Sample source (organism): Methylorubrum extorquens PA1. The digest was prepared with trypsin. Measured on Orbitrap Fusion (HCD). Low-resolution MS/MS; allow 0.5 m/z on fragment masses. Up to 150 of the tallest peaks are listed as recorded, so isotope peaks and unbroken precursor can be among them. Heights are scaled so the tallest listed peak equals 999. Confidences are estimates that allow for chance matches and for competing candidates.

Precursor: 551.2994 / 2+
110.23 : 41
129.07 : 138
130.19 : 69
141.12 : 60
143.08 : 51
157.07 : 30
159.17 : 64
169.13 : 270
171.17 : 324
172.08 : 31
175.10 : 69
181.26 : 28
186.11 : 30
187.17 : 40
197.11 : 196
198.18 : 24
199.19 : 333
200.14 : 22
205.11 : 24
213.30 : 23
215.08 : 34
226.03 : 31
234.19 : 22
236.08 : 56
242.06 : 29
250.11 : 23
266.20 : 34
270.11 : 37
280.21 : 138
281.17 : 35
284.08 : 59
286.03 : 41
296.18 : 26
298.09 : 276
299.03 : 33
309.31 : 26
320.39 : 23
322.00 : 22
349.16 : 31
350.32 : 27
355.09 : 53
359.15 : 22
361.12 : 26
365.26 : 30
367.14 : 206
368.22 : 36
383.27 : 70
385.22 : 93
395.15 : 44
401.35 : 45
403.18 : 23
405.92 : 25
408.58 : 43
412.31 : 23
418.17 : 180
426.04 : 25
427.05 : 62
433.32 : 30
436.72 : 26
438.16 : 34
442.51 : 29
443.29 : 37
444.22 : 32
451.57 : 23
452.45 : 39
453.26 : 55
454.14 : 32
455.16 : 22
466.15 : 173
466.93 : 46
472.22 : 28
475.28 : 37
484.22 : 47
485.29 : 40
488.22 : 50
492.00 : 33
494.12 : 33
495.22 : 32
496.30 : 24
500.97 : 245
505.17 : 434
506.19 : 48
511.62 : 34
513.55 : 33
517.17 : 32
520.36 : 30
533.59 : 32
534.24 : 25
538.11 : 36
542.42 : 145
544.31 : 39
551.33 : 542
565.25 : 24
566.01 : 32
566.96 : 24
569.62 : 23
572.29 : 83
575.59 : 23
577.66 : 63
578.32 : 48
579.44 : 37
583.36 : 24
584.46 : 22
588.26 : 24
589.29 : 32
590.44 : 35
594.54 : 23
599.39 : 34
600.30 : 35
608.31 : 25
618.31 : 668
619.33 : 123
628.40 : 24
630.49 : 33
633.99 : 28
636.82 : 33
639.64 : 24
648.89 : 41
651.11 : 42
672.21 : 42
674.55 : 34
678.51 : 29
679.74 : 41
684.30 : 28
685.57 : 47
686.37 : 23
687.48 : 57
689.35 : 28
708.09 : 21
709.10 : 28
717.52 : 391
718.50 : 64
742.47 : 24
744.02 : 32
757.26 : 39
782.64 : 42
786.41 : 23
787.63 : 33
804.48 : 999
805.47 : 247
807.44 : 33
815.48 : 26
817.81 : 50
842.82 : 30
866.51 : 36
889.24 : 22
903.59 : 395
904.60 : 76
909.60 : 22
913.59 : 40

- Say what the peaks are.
  175.10: y1 +R
361.12: y3 +GE
418.17: y4 +G
505.17: y5 +S
618.31: y6 +L
717.52: y7 +V
804.48: y8 +S
903.59: y9 +V
500.97: y10^2 +P
199.19: b2 +TP
298.09: b3 +V
385.22: b4 +S
484.22: b5 +V
280.21: b3-18
367.14: b4-18
466.15: b5-18
171.17: a2
542.42: prec-18^2
368.22: b4-18 isotope
506.19: y5 isotope
619.33: y6 isotope
718.50: y7 isotope
805.47: y8 isotope
904.60: y9 isotope

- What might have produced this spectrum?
  TPVSVLSGGER (confidence 99%)

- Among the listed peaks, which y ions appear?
  y1, y3, y4, y5, y6, y7, y8, y9 and y10.

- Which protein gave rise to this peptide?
  ATP-binding protein Uup (uup, A0AAX3W9Y0), residues 401 to 411; it is shared, with other genes numbering 1.

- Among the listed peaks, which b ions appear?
  b2, b3, b4 and b5.